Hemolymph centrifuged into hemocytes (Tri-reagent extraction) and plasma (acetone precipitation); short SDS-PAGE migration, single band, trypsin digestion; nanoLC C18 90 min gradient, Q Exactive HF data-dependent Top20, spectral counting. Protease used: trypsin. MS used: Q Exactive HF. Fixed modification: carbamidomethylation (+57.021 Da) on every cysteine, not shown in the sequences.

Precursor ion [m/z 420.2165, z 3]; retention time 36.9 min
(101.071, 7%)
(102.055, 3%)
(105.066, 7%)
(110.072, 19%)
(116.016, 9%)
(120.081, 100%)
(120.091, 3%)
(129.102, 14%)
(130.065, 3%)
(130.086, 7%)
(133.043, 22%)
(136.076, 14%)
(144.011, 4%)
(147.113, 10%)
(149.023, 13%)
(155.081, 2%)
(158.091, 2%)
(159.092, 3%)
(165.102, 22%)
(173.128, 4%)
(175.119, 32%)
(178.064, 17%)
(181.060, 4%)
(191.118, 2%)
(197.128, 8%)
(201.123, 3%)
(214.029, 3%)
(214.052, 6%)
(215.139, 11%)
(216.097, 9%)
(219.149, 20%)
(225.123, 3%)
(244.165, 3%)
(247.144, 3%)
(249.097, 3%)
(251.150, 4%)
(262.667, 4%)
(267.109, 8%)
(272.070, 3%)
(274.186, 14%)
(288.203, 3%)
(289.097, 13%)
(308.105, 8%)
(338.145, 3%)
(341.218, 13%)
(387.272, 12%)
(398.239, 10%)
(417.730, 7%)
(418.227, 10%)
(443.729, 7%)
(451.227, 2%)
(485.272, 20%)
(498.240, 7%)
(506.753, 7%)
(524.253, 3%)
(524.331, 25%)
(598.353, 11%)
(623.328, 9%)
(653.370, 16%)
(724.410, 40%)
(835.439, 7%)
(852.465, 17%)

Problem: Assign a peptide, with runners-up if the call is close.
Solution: VFCQAEHLVR - 99%

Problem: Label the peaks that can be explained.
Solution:
m/z 101.071: imm. Q
m/z 102.055: imm. E
m/z 110.072: imm. H
m/z 120.081: imm. F
m/z 133.043: imm. C(cam)
m/z 158.091: y1-NH3
m/z 175.119: y1
m/z 219.149: a2
m/z 247.144: b2
m/z 249.097: internal EH-H2O
m/z 251.150: internal HL
m/z 262.667: y4++
m/z 267.109: internal EH
m/z 274.186: y2
m/z 289.097: internal CQ
m/z 308.105: internal FC
m/z 338.145: internal AEH
m/z 387.272: y3
m/z 417.730: y7-H2O++
m/z 418.227: y7-NH3++
m/z 451.227: internal AEHL
m/z 498.240: y8-NH3++
m/z 506.753: y8++
m/z 524.331: y4
m/z 653.370: y5
m/z 724.410: y6
m/z 835.439: y7-NH3
m/z 852.465: y7
Looks chimeric with: ELLSGPPK (2+, m/z 420.74): y1 147.113, y2 244.165, y3 341.218, y4 398.239, y5 485.272, y6 598.353